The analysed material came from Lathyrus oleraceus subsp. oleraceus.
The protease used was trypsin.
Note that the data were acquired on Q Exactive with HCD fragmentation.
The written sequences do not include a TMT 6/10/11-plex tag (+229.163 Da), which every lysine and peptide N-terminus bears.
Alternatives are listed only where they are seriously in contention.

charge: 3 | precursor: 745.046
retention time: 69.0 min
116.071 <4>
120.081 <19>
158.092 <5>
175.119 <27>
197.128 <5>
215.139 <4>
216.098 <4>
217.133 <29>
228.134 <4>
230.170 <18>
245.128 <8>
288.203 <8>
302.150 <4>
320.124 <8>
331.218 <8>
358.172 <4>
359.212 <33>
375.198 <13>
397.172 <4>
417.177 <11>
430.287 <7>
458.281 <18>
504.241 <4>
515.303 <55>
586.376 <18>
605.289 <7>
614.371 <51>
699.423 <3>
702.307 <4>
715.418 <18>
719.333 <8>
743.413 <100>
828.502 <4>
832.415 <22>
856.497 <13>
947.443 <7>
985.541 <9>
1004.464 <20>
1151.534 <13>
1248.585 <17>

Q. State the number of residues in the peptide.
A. It has 18 residues.

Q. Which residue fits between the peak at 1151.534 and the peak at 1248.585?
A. Difference 97.051, in line with proline (P) (residue mass 97.053).

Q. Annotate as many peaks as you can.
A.
175.12: y1 +R
375.20: y3 +AE
504.24: y4 +E
605.29: y5 +T
719.33: y6 +N
832.42: y7 +L
947.44: y8 +D
1004.46: y9 +G
1151.53: y10 +F
1248.59: y11 +P
359.21: b1 +E
458.28: b2 +V
515.30: b3 +G
614.37: b4 +V
743.41: b5 +E
856.50: b6 +I
985.54: b7 +E
158.09: y1-NH3
358.17: y3-NH3
702.31: y6-NH3
331.22: a1
430.29: a2
586.38: a4
715.42: a5
828.50: a6
216.10: int. NT
217.13: int. PF-CO
228.13: int. LN
245.13: int. PF
302.15: int. PFG
320.12: int. FGD
417.18: int. PFGD
120.08: imm F
230.17: tag ion

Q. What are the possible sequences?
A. EVGVEIEPFGDLNTEAER (prob. 99%)

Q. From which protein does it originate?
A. aspartate--tRNA ligase (KIW84_060721, A0A9D4W273, Pisum sativum), residues 394 to 411.

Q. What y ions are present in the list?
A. y1, y3, y4, y5, y6, y7, y8, y9, y10 and y11.

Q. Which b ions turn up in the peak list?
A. b1, b2, b3, b4, b5, b6 and b7.

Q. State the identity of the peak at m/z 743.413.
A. m/z 743.413 is b5: the first 5 residues (EVGVE), charge 1+.